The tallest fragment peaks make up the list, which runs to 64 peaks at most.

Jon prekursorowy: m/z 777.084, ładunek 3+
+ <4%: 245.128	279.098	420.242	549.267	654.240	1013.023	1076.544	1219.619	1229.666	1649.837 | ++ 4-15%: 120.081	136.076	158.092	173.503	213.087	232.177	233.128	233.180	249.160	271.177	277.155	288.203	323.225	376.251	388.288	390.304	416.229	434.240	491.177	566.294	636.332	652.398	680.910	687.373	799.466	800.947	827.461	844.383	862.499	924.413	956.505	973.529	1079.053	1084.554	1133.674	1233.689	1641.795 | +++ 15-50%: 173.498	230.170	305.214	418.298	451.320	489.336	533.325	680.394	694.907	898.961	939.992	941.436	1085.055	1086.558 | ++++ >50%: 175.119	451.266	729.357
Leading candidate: [TMTpro]-LDFFEK[TMTpro]PDYDYLR
Confidence in the match: 0.99
Mods: a TMTpro tag on the N-terminus and a TMTpro tag on K6 | Molecular formula: C98[13C]14H163N19[15N]4O30 | Matched intensity: 70% | Bonds covered: 12 of 12 | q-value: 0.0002 | Measured neutral mass: 2328.230 Da
Assigned peaks: 175.119 y(1), 288.203 y(2), 451.266 y(3), 566.294 y(4), 729.357 y(5), 844.383 y(6), 941.436 y(7), 687.373 y(8)(2+), 1649.837 y(10), 898.961 y(11)(2+), 418.298 b(1), 533.325 b(2), 680.394 b(3), 827.461 b(4), 956.505 b(5), 694.907 b(6)(2+), 800.947 b(8)(2+), 939.992 b(10)(2+), 158.092 y(1)-17, 271.177 y(2)-17, 434.240 y(3)-17, 549.267 y(4)-17, 924.413 y(7)-17, 390.304 a(1), 652.398 a(3), 799.466 a(4), 213.087 internal-PD, 249.160 internal-YL-28, 277.155 internal-YL, 279.098 internal-DY, 491.177 internal-PDYD, 654.240 internal-PDYDY, 120.081 imm. F, 136.076 imm. Y, 305.214 cleaved tag

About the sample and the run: The biological source of the sample is Rattus norvegicus. Sample conditions: material: whole brain. Proteins were digested with trypsin. These are HCD spectra acquired on Orbitrap Fusion.